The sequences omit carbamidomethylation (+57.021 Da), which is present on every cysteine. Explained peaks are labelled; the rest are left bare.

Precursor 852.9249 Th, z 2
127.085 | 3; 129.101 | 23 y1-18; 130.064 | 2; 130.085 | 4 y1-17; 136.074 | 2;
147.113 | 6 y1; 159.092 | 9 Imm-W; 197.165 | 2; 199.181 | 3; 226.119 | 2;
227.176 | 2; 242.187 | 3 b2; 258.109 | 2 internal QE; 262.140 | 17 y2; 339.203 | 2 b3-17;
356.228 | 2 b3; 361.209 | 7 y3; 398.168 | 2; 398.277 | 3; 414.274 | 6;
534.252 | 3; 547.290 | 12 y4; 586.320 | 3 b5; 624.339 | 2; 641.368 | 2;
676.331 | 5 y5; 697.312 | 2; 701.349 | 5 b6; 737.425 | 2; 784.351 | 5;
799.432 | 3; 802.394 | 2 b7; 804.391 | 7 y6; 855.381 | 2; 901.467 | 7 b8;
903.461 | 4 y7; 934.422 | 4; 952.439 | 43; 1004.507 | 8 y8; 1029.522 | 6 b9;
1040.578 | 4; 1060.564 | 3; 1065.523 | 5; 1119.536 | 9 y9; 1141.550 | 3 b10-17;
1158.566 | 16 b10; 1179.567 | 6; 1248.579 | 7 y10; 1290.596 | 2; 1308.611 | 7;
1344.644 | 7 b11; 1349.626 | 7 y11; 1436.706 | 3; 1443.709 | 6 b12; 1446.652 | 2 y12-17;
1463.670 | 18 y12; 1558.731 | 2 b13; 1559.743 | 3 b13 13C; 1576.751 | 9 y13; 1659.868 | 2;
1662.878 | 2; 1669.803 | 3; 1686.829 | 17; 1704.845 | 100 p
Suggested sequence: KLNTEDTVQEWVDK
Estimated confidence: high
Mods: none | Intensity explained: 69% | Bond coverage: 13 of 13 | Protein's organism: Enterobacter cloacae | Measured neutral mass: 1703.835 Da

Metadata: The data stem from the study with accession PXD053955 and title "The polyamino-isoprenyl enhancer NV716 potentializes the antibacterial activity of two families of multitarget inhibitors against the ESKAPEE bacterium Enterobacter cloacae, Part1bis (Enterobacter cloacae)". The origin of the sample is Enterobacter cloacae. Sample details: strain: ATCC 23355; material: cell lysate; extract: streptavidin enrichment of click-labelled proteins. Protease used: trypsin. Spectrometer: Q Exactive Plus. Fragment m/z values are singly charged equivalents where a charge could be assigned, and as recorded otherwise.